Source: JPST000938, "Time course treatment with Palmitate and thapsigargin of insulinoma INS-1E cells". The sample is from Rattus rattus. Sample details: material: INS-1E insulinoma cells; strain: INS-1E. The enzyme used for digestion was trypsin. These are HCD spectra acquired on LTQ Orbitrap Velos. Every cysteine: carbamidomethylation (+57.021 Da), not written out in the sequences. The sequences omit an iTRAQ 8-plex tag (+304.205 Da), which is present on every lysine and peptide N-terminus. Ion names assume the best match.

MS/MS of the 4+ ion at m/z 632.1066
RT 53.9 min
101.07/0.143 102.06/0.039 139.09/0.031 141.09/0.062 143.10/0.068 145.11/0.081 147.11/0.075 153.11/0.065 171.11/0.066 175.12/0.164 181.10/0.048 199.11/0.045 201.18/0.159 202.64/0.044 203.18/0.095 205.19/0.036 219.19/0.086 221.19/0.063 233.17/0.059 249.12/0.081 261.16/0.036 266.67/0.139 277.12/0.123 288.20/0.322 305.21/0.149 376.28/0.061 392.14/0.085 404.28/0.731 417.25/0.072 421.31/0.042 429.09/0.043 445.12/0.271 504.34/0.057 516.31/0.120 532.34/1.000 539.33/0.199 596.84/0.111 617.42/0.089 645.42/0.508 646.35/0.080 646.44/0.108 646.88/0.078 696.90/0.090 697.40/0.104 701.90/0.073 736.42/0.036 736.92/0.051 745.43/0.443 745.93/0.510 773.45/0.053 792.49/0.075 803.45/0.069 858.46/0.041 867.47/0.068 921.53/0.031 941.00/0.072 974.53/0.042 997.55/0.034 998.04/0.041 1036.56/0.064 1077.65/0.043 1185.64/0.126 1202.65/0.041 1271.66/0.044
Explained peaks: b2 (532.34) | b1 (404.28) | y10^2+ 13C (745.93) | b3 (645.42) | y10^2+ (745.43) | y2 (288.20) | y6^2+ (539.33) | y1 (175.12) | cleaved tag (305.21) | Imm-Q (101.07) | int FE (277.12) | y4 (516.31) | y7^2+ (596.84) | y9^2+ 13C (697.40) | y9^2+ (696.90) | a3 (617.42) | int FED (392.14) | int FE-28 (249.12) | b4 (792.49) | y3 (417.25) | y12^2+ (867.47) | int PT-28 (171.11) | b6 (1036.56) | a1 (376.28) | int LF-28 (233.17) | a2 (504.34) | y10-17^2+ (736.92) | int PT-18 (181.10) | int PT (199.11) | y6 (1077.65) | y14^2+ 13C (998.04) | y12-18^2+ (858.46) | Imm-E (102.06) | y10-18^2+ (736.42) | int LF (261.16) | y14^2+ (997.55) | b5 (921.53)
Possible identities:
1. VQLFEDPTVDKEVEIR [99%]
PTMs: only the fixed ones
Elemental formula: C99[13C]14H185N27[15N]2O35
Calculated mass: 2524.3998 Da
Precursor error: -1.0 ppm
Cleavages seen: 13 of 15
Protein: CDK-activating kinase assembly factor MAT1 (Mnat1, A6HC54)
Protein positions: 60-75
Precursor neutral mass: 2524.397 Da
Order not fixed by the main ion series: T8-V9, K11-E12